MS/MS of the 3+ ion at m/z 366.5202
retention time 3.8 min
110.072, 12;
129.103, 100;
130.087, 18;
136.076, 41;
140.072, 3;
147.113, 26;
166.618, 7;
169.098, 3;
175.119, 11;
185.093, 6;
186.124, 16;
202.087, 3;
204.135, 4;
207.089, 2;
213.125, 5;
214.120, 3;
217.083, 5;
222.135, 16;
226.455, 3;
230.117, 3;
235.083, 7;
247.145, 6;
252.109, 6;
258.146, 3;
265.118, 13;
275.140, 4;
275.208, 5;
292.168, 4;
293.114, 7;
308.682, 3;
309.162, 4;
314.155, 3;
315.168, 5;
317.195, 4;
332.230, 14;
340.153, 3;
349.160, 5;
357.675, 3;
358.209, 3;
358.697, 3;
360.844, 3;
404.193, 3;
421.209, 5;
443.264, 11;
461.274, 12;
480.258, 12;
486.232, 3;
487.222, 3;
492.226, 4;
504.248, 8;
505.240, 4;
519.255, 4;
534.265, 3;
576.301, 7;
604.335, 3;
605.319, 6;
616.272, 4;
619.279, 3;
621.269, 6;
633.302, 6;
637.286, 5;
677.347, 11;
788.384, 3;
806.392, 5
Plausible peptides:
1. KYETDEGKK (99%)
Molecular formula: C47H76N12O18
Calculated mass: 1096.5401 Da
Precursor error: -1.2 ppm
Measured neutral mass: 1096.539 Da
Order not shown by the fragments: K1-Y2
Fragment assignments: {"129.103": "y(1)-H2O", "130.087": "y(1)-NH3", "136.076": "immonium Y", "147.113": "y(1)", "166.618": "y(3)^2", "222.135": "y(4)-H2O^2", "226.455": "y(6)^3", "275.140": "b(2)-NH3", "275.208": "y(2)", "292.168": "b(2)", "315.168": "int EGK", "332.230": "y(3)", "360.844": "p-NH3^3", "421.209": "b(3)", "443.264": "y(4)-H2O", "461.274": "y(4)", "504.248": "b(4)-H2O", "576.301": "y(5)", "619.279": "b(5)-H2O", "637.286": "b(5)", "677.347": "y(6)", "788.384": "y(7)-H2O", "806.392": "y(7)"}

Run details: Proteins were cut into peptides with trypsin. Fragment ions were generated by HCD.